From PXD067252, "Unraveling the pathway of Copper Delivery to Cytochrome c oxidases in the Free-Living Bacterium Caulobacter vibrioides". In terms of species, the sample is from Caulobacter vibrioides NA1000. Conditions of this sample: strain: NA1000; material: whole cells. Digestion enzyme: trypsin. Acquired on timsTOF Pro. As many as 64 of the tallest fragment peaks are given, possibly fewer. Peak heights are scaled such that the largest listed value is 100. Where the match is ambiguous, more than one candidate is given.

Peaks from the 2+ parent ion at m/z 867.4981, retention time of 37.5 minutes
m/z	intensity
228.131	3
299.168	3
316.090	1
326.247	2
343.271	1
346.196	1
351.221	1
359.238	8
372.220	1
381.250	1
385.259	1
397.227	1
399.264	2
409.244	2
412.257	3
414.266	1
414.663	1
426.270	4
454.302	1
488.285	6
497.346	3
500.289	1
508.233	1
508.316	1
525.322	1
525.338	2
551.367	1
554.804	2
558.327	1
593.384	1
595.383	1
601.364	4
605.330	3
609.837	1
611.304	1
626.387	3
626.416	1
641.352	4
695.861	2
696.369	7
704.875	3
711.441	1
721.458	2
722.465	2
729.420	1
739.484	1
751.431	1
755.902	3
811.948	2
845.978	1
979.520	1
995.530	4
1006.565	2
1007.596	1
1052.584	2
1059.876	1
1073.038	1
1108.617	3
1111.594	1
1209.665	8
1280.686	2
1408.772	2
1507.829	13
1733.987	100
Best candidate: LLVQATLEHQIEIAR, probability 99%
Theoretical neutral mass: 1732.9836 Da
Intensity explained: 73%
Bonds covered: 10 of 14
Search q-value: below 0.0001
Source protein: Cell development regulator SpmY (spmY, A0A0H3C7R4)
Observed mass: 1732.982 Da
Labelled peaks: {"1733.99": "parent", "1507.83": "y13", "1209.67": "y10", "359.24": "y3", "696.37": "y12-NH3++", "488.29": "y4", "995.53": "y8", "601.36": "y5", "1108.62": "y9", "704.88": "y12++", "626.39": "b6", "605.33": "y10++", "412.26": "LVQA internal", "497.35": "a5", "1280.69": "y11", "1408.77": "y12", "326.25": "b3", "721.46": "b7-H2O", "554.80": "y9++", "525.34": "b5", "454.30": "b4", "729.42": "y6", "508.32": "b5-NH3", "739.48": "b7"}